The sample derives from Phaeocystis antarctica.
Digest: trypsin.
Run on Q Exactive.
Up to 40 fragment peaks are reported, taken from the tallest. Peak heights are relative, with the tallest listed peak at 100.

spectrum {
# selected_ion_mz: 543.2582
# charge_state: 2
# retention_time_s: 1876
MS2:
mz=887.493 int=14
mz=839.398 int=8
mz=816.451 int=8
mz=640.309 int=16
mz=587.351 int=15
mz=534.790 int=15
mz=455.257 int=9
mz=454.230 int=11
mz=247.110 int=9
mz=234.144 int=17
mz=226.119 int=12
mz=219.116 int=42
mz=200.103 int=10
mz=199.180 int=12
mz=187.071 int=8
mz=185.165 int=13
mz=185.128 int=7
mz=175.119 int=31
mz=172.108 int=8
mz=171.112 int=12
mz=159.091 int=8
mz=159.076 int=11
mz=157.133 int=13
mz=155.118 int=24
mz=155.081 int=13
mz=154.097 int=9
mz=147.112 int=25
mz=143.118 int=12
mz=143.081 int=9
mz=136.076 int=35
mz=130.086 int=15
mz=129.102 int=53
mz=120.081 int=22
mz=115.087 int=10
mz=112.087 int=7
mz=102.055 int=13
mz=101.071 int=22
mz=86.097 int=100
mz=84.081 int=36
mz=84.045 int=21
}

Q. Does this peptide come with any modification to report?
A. Yes. To report: oxidation on M1.

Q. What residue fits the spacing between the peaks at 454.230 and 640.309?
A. For a gap of 186.079, the match is tryptophan (W), with residue mass 186.079.

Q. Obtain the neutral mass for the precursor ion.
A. Result 1084.502 Da; calc: (m/z − 1.00728) × 2.

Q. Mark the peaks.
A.
147.112 → y1
234.144 → y2
454.230 → y4
640.309 → y5
839.398 → y7
247.110 → b2
129.102 → y1-H2O
130.086 → y1-NH3
219.116 → a2
84.045 → imm Q-NH3
84.081 → imm K-NH3
101.071 → imm Q
136.076 → imm Y
159.091 → imm W

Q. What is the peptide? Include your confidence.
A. M[+15.9949]VAQWGYSK
Probability correct: 99%

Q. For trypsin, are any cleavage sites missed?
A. None.

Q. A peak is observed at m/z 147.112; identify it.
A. The signal at m/z 147.112 is annotated y1: the last residue (K), charge 1+.